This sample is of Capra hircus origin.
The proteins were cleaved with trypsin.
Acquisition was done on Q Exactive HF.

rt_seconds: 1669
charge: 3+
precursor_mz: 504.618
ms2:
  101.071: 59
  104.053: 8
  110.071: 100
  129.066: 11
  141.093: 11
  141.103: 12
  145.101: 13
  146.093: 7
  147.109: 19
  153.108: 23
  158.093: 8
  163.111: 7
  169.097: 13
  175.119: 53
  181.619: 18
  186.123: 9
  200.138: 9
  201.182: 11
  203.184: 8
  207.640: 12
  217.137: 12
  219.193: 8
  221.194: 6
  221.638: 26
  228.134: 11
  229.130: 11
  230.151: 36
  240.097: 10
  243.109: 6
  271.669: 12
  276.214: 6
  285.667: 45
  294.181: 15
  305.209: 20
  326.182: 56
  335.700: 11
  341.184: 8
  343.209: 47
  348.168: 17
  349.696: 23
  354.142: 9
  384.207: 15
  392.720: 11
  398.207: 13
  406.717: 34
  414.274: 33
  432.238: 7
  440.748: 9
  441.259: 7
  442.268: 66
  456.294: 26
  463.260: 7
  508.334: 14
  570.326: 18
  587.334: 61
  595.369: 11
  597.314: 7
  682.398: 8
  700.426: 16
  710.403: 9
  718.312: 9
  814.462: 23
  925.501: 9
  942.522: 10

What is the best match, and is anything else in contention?
(itraq8)-HQQNIMIPAR
Reliability: confident

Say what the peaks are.
Q immonium 101.071
M immonium 104.053
H immonium 110.071
PA-CO internal 141.103
y1-NH3 158.093
PA internal 169.097
y1 175.119
NI-CO internal 200.138
b1^2 221.638
NI internal 228.134
y2-NH3 229.130
QN internal 243.109
b2^2 285.667
y3-NH3 326.182
b3-NH3^2 341.184
y3 343.209
b3^2 349.696
b4-NH3^2 398.207
b4^2 406.717
a1 414.274
b1 442.268
y4 456.294
b5^2 463.260
b2 570.326
y5 587.334
y6 700.426
y7 814.462
b5 925.501
y8 942.522